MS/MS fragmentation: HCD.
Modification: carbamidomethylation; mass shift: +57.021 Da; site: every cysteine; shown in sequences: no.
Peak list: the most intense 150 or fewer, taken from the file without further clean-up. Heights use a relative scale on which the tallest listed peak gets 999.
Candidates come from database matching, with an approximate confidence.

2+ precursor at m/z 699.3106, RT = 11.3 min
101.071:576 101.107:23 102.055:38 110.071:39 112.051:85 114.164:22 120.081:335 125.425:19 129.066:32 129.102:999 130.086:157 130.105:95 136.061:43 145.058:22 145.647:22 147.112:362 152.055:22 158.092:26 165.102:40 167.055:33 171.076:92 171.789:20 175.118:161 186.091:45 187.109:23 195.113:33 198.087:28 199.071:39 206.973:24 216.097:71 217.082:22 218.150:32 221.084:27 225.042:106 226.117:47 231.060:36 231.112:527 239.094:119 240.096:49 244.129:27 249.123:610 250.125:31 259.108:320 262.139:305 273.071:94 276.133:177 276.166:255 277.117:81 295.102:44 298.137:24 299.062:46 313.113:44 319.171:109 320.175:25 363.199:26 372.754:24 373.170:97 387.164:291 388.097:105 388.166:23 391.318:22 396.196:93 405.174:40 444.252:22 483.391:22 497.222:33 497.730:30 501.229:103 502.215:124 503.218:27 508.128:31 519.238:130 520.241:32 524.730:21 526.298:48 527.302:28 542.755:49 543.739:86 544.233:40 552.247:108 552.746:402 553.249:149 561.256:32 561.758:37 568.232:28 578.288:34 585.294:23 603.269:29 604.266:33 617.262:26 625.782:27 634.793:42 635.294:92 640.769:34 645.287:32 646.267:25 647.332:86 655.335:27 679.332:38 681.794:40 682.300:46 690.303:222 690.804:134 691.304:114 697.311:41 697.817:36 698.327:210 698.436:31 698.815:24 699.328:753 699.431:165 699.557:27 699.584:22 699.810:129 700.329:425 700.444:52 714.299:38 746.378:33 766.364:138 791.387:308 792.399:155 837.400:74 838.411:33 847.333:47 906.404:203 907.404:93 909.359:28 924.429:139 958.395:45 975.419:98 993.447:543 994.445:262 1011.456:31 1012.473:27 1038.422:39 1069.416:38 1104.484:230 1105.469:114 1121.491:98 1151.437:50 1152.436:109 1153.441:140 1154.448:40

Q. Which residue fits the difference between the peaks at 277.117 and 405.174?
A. That is a gap of 128.057, so it matches glutamine (Q) (residue mass 128.059).

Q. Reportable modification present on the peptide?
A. Nope.

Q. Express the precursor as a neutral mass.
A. Subtract 1.00728 from the m/z and multiply the result by 2: 1396.607 Da.

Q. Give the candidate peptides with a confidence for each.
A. EFQSDGSKQEDK, probability 99%

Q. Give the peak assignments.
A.
y1-H2O: 129.102
a2: 249.123
immonium Q: 101.071
y9: 993.447
y10-NH3²⁺: 552.746
y1: 147.112
immonium F: 120.081
b2-H2O: 259.108
y7: 791.387
y2: 262.139
b3-H2O: 387.164
y9 13C: 994.445
y10-NH3: 1104.484
prec-H2O²⁺: 690.303
y8: 906.404
internal FQ: 276.133
y1-NH3: 130.086
y10-NH3²⁺ 13C: 553.249
prec-H2O²⁺ 13C: 690.804
y4: 519.238
y4-NH3: 502.215
prec-H2O²⁺ 13C2: 691.304
y10-H2O²⁺: 552.247
y4-H2O: 501.229
y10: 1121.491
y3-H2O: 373.170
y1-H2O 13C: 130.105
y8 13C: 907.404
y7²⁺: 396.196
y5: 647.332
b2: 277.117
internal QS: 216.097
y11²⁺: 634.793
b3: 405.174
a1: 102.055
y10²⁺ 13C: 561.758
y9²⁺: 497.222
y10²⁺: 561.256
y4 13C: 520.241
a2 13C: 250.125
internal QS-H2O: 198.087
y11-H2O²⁺: 625.782
y2-H2O: 244.129
y4-NH3 13C: 503.218
b3-H2O 13C: 388.166
immonium K: 101.107
internal GS: 145.058

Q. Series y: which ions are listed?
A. y1, y2, y4, y5, y7, y8, y9, y10 and y11.

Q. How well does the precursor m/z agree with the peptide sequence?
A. m/z (calc) = 699.3126; error = -2.9 ppm.

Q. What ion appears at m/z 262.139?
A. The ion y2 accounts for m/z 262.139: the last 2 residues (DK), charge 1+.